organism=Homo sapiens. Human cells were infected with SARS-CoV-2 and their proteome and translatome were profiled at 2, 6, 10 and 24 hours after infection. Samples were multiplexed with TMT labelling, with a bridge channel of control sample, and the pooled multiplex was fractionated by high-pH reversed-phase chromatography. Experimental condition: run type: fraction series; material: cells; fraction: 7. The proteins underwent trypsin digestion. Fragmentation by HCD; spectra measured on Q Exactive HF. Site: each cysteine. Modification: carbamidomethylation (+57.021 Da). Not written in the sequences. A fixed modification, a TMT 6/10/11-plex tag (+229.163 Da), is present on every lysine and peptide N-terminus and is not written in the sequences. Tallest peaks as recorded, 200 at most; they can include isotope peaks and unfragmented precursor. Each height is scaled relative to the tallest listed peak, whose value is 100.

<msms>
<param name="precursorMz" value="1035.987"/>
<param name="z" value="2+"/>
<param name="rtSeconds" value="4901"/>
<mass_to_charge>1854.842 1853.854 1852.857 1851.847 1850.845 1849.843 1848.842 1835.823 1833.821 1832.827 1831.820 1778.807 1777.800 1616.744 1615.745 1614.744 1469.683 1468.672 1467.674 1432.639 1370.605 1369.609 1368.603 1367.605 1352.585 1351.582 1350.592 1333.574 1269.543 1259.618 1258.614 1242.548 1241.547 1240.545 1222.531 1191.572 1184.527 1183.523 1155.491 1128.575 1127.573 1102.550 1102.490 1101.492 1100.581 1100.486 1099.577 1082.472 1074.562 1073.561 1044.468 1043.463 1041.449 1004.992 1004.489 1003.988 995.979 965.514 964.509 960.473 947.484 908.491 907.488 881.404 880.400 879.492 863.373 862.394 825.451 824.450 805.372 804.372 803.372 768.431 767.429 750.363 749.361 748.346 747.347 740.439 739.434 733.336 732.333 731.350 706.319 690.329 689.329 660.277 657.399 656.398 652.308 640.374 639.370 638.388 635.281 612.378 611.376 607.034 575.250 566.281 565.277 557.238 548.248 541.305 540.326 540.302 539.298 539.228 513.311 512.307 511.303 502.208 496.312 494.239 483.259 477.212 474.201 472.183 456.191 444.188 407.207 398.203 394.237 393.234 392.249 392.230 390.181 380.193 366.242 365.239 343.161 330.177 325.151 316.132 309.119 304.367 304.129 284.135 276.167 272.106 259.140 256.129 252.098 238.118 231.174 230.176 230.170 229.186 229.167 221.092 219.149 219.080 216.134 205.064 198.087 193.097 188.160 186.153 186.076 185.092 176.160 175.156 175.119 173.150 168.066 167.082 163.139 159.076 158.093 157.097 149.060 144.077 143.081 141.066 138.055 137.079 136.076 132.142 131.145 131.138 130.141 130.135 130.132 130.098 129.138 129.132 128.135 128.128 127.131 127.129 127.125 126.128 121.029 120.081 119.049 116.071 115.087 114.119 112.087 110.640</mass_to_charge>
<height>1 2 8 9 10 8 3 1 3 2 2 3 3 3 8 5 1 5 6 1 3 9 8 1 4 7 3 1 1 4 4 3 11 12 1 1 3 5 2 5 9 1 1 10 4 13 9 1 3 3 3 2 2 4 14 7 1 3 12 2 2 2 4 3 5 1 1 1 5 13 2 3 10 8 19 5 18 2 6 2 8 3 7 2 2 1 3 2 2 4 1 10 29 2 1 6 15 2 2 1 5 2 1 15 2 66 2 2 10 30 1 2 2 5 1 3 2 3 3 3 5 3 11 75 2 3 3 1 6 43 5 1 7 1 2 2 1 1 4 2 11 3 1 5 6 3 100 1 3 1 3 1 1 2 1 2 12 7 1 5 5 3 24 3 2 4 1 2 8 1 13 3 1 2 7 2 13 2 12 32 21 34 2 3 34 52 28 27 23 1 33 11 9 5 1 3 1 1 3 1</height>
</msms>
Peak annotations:
175.119  y1 +R
276.167  y2 +T
407.207  y3 +M
494.239  y4 +S
565.277  y5 +A
652.308  y6 +S
749.361  y7 +P
880.400  y8 +M
1043.463  y9 +Y
1100.486  y10 +G
393.234  b1 +Y
540.302  b2 +F
639.370  b3 +V
767.429  b4 +Q
824.450  b5 +G
1191.572  b8 +M(ox)GY
158.093  y1-NH3
259.140  y2-NH3
390.181  y3-NH3
477.212  y4-NH3
548.248  y5-NH3
635.281  y6-NH3
731.350  y7-H2O
732.333  y7-NH3
862.394  y8-H2O
863.373  y8-NH3
1082.472  y10-H2O
1183.523  y11-CH4SO
1240.545  y12-CH4SO
1368.603  y13-CH4SO
1467.674  y14-CH4SO
1614.744  y15-CH4SO
907.488  b6-CH4SO
964.509  b7-CH4SO
1127.573  b8-CH4SO
1258.614  b9-CH4SO
1777.800  b14-H2O
365.239  a1
512.307  a2
611.376  a3
739.434  a4
1003.988  p-CH4SO++
141.066  int(SA-H2O)
157.097  int(PS-CO)
159.076  int(SA)
167.082  int(PS-H2O)
185.092  int(PS)
193.097  int(GY-CO)
205.064  int(GM(ox))
219.080  int(SM)
221.092  int(GY)
238.118  int(PSA-H2O)
256.129  int(PSA)
316.132  int(MPS)
343.161  int(PSAS)
474.201  int(PSASM)
575.250  int(PSASMT)
112.087  R-NH3 immonium
120.081  F immonium
136.076  Y immonium
230.170  cleaved tag
126.128  reporter
127.125  reporter
127.129  reporter
127.131  reporter
128.128  reporter
128.135  reporter
129.132  reporter
129.138  reporter
130.132  reporter
130.135  reporter
130.141  reporter
131.138  reporter
131.145  reporter
132.142  reporter isotope
137.079  Y immonium isotope
231.174  cleaved tag isotope
366.242  a1 isotope
394.237  b1 isotope
513.311  a2 isotope
541.305  b2 isotope
566.281  y5 isotope
612.378  a3 isotope
640.374  b3 isotope
733.336  y7-NH3 isotope
740.439  a4 isotope
750.363  y7 isotope
768.431  b4 isotope
825.451  b5 isotope
881.404  y8 isotope
908.491  b6-CH4SO isotope
965.514  b7-CH4SO isotope
1004.489  p-CH4SO++ isotope
1004.992  p-CH4SO++ 2nd isotope
1044.468  y9 isotope
1101.492  y10 isotope
1102.490  y10 2nd isotope
1128.575  b8-CH4SO isotope
1184.527  y11-CH4SO isotope
1241.547  y12-CH4SO isotope
1242.548  y12-CH4SO 2nd isotope
1259.618  b9-CH4SO isotope
1369.609  y13-CH4SO isotope
1370.605  y13-CH4SO 2nd isotope
1468.672  y14-CH4SO isotope
1469.683  y14-CH4SO 2nd isotope
1615.745  y15-CH4SO isotope
1616.744  y15-CH4SO 2nd isotope
1778.807  b14-H2O isotope
Match: YFVQGM(ox)GYMPSASMTR (0.99)
Modified residues: oxidation on M6
Elemental formula: C88[13C]4H140N21[15N]O26S3
Bonds covered: 15 of 15
Precursor neutral mass: 2069.959 Da